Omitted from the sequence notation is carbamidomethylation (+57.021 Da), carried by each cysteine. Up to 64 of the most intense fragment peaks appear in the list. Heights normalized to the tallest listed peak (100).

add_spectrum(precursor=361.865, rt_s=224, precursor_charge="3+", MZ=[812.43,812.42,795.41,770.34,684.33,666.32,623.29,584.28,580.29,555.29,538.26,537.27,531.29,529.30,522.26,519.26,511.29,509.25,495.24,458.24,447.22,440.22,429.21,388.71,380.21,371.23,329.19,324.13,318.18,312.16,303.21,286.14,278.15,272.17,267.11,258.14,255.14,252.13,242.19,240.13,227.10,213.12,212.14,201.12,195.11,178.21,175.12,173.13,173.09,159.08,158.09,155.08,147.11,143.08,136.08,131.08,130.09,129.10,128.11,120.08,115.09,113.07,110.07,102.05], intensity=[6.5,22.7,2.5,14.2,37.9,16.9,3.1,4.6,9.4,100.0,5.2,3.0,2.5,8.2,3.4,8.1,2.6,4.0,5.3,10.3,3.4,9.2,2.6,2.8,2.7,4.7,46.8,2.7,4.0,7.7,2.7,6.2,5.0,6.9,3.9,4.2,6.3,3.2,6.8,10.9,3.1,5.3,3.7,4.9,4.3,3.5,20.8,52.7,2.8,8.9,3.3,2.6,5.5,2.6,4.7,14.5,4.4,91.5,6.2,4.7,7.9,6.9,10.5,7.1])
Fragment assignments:
175.12	y1
272.17	y2
329.19	y3
555.29	y5
278.15	y5++
684.33	y6
812.43	y7
159.08	b2
529.30	b5
812.42	b8
158.09	y1-NH3
255.14	y2-NH3
312.16	y3-NH3
440.22	y4-H2O
537.27	y5-H2O
538.26	y5-NH3
666.32	y6-H2O
795.41	y7-NH3
511.29	b5-H2O
131.08	a2
155.08	int GP
173.13	int SL-CO
201.12	int SL
227.10	int EP
240.13	int KE-H2O
242.19	int LK
258.14	int KE
371.23	int LKE
102.05	imm(E)
Candidate peptides:
- ASLKEPEGPR	99%
Chemical formula: C46H78N14O16
Bond coverage: 7 of 9
Observed mass: 1082.573 Da

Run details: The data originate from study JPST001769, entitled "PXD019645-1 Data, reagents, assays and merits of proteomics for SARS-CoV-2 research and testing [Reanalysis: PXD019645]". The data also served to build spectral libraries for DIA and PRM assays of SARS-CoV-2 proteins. The proteins were cleaved with trypsin. Measurements were performed with Orbitrap Fusion Lumos as the instrument.